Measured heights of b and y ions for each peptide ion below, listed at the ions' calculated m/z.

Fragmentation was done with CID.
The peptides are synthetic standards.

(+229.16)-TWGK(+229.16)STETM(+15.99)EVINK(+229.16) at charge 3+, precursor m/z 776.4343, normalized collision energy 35
302.2050 13 "y3²⁺";
331.2179 108 "b1";
376.2757 203 "y1";
466.2919 67 "b4²⁺";
489.7782 67 "y6²⁺";
490.3187 486 "y2";
509.8079 54 "b5²⁺";
517.2972 54 "b2";
560.3318 149 "b6²⁺";
574.3187 27 "b3";
603.4027 756 "y3";
604.8234 270 "y8²⁺";
624.8531 607 "b7²⁺";
655.3472 27 "y9²⁺";
675.3769 216 "b8²⁺";
698.8632 54 "y10²⁺";
702.4711 338 "y4";
748.8946 999 "b9²⁺";
813.4159 661 "b10²⁺";
831.5137 500 "y5";
862.9501 864 "b11²⁺";
877.4921 13 "y11²⁺";
906.0029 108 "y12²⁺";
919.4921 297 "b12²⁺";
931.5765 27 "b4";
976.5136 230 "b13²⁺";
978.5491 54 "y6";
999.0425 108 "y13²⁺";
1018.6086 54 "b5";
1079.5968 95 "y7";
1119.6562 27 "b6";
1208.6394 27 "y8";
1248.6989 40 "b7";
1309.6871 27 "y9";
1349.7466 27 "b8";
1396.7191 67 "y10"

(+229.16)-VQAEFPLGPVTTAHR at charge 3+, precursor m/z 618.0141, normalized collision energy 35
312.1779 40 "y2";
329.2386 30 "b1";
383.2150 60 "y3";
391.2194 380 "y7²⁺";
419.7301 410 "y8²⁺";
457.2972 30 "b2";
476.2722 70 "y9²⁺";
484.2627 160 "y4";
524.7985 999 "y10²⁺";
528.3343 70 "b3";
585.3104 539 "y5";
598.3328 330 "y11²⁺";
657.3769 440 "b4";
684.3787 90 "y6";
698.3726 30 "y13²⁺";
762.4019 20 "y14²⁺";
781.4315 689 "y7";
804.4453 979 "b5";
838.4530 549 "y8";
839.4617 250 "b14²⁺";
951.5370 80 "y9";
1014.5822 180 "b7";
1048.5898 110 "y10";
1071.6036 210 "b8"

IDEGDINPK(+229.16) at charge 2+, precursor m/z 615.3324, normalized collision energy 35
229.1183 20 "b2";
358.1609 20 "b3";
376.2757 90 "y1";
415.1823 20 "b4";
473.3285 999 "y2";
501.2769 80 "y7²⁺";
530.2093 140 "b5";
558.7903 20 "y8²⁺";
587.3714 589 "y3";
643.2933 180 "b6";
700.4555 130 "y4";
757.3363 290 "b7";
815.4824 40 "y5";
854.3890 10 "b8";
872.5039 60 "y6";
1001.5465 10 "y7"

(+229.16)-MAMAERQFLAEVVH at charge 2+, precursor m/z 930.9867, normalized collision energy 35
354.2136 10 "y3";
361.2107 10 "b1";
432.2478 20 "b2";
483.2562 10 "y4";
554.2933 30 "y5";
563.2883 20 "b3";
597.8017 20 "b8²⁺";
634.3254 20 "b4";
654.3438 40 "b9²⁺";
667.3774 10 "y6";
689.8623 60 "b10²⁺";
754.3835 709 "b11²⁺";
763.3680 50 "b5";
803.9178 999 "b12²⁺";
814.4457 20 "y7";
853.4520 919 "b13²⁺";
1047.5277 10 "b7";
1098.6055 40 "y9";
1194.5961 20 "b8";
1298.6852 20 "y11";
1307.6802 40 "b9";
1378.7173 40 "b10";
1429.7256 10 "y12";
1500.7628 20 "y13";
1507.7599 70 "b11";
1606.8282 90 "b12";
1705.8967 190 "b13"

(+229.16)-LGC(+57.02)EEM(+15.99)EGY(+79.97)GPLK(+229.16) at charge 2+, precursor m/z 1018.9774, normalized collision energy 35
343.2543 140 "b1";
376.2757 999 "y1";
400.2757 80 "b2";
472.2462 20 "y6²⁺";
489.3598 50 "y2";
560.3064 110 "b3";
586.4125 210 "y3";
610.2852 10 "y8²⁺";
643.4340 410 "y4";
674.8065 20 "y9²⁺";
689.3490 340 "b4";
739.3278 10 "y10²⁺";
818.3916 430 "b5";
819.3431 150 "y11²⁺";
847.8539 100 "y12²⁺";
886.4637 130 "y5";
943.4852 729 "y6";
965.4269 889 "b6";
1072.5277 30 "y7";
1094.4696 350 "b7";
1151.4911 70 "b8";
1219.5631 120 "y8";
1348.6057 30 "y9";
1394.5206 170 "b9";
1451.5421 90 "b10";
1477.6483 20 "y10";
1548.5950 10 "b11";
1661.6790 180 "b12";
1694.7004 90 "y12"